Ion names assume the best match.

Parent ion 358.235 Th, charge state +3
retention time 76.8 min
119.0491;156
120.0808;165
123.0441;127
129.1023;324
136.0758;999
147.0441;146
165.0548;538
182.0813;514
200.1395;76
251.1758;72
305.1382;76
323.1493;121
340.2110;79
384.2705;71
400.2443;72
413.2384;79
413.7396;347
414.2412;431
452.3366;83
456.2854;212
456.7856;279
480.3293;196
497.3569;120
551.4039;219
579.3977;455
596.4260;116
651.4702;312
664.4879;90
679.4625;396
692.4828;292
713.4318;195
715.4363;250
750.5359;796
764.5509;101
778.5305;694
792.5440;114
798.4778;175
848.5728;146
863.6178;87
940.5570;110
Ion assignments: 182.0813 -> y1 +Y, 200.1395 -> b2 +AK, 679.4625 -> b6, 778.5305 -> b7 +V, 651.4702 -> a6, 750.5359 -> a7, 480.3293 -> int. PRLL, 579.3977 -> int. PRLLV, 692.4828 -> int. PRLLVL, 136.0758 -> immonium Y
Rank 1: AKPRLLVLY (99%)
Modified residues: none | Formula: C52H89N13O11 | Theoretical neutral mass: 1071.6805 Da | Share of listed intensity explained: 48% | Bond coverage: 4 of 8 | Organism: Homo sapiens | Measured neutral mass: 1071.683 Da

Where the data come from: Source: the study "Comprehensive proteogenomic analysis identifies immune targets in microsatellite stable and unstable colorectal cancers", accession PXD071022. Organism: Homo sapiens. Experimental condition: material: primary tumor tissue (colon); clinical group: colorectal adenocarcinoma; extract: HLA class I peptides (W6/32 immunoprecipitation). The peptides were analyzed without enzymatic digestion. The peptides were measured on Orbitrap Ascend.